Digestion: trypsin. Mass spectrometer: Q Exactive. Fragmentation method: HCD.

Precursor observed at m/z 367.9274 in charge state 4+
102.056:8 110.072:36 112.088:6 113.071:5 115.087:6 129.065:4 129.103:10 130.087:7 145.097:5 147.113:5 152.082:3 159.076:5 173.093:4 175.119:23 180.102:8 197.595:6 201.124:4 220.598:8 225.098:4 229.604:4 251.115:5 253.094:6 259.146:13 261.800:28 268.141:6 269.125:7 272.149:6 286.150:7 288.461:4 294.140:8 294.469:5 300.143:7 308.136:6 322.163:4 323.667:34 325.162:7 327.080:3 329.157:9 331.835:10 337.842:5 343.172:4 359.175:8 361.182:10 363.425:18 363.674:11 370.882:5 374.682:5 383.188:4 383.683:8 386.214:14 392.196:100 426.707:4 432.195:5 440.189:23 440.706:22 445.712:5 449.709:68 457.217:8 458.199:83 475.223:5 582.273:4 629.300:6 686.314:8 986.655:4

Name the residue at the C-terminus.
Arginine, symbol R.

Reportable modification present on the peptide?
Yes, this peptide carries deamidation on N6.

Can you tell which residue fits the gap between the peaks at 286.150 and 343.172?
A residue mass of 57.021, that of glycine (G), matches the observed gap of 57.022.

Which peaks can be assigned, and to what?
* 175.119 = y1
* 361.182 = y3
* 259.146 = y4(2+)
* 323.667 = y5(2+)
* 392.196 = y6(2+)
* 261.800 = y6(3+)
* 449.709 = y7(2+)
* 300.143 = y7(3+)
* 286.150 = b2
* 343.172 = b3
* 458.199 = b4
* 229.604 = b4(2+)
* 686.314 = b6
* 432.195 = b11(3+)
* 629.300 = y5-NH3
* 383.188 = y6-H2O(2+)
* 383.683 = y6-NH3(2+)
* 440.706 = y7-H2O(2+)
* 268.141 = b2-H2O
* 269.125 = b2-NH3
* 325.162 = b3-H2O
* 440.189 = b4-H2O
* 220.598 = b4-H2O(2+)
* 102.056 = a1
* 363.425 = precursor-H2O(4+)
* 363.674 = precursor-NH3(4+)
* 225.098 = int(N(deam)H-CO)
* 253.094 = int(N(deam)H)
* 329.157 = int(RGD)
* 110.072 = immonium H
* 112.088 = immonium R-NH3

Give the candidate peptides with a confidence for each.
ERGDIN(deam)HERGER (prob. 0.99)